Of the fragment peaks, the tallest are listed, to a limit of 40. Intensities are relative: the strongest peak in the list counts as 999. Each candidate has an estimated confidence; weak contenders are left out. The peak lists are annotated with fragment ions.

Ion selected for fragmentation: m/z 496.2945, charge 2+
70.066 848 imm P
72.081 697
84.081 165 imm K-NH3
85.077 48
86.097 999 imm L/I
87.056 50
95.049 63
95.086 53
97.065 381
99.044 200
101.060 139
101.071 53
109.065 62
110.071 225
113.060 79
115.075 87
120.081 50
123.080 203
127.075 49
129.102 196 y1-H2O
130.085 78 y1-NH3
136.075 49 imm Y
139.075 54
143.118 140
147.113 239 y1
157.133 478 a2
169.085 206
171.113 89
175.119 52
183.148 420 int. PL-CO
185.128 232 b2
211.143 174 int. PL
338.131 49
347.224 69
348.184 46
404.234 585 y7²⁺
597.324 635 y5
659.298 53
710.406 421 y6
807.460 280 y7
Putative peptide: LAPLSYSLK (0.99)
Elemental formula: C47H78N10O13 | Calculated mass: 990.5750 Da | Precursor mass error: -0.5 ppm | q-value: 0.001 | Source protein: ARMET C-terminal domain-containing protein (CHLRE_13g570400v5, A0A2K3CZL8) | Position in protein: 310-318 | Taxon: Chlamydomonas reinhardtii | Measured neutral mass: 990.574 Da | Residues whose order the peaks leave open: L1-A2, S5-L8

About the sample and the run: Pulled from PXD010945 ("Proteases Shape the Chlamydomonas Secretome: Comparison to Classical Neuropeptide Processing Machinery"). Biological source: Chlamydomonas reinhardtii. Conditions of this sample: material: soluble secretome of mating gametes; extract: SDS-PAGE gel slice, tryptic digest. Proteolysis: trypsin. MS instrument: Orbitrap Fusion.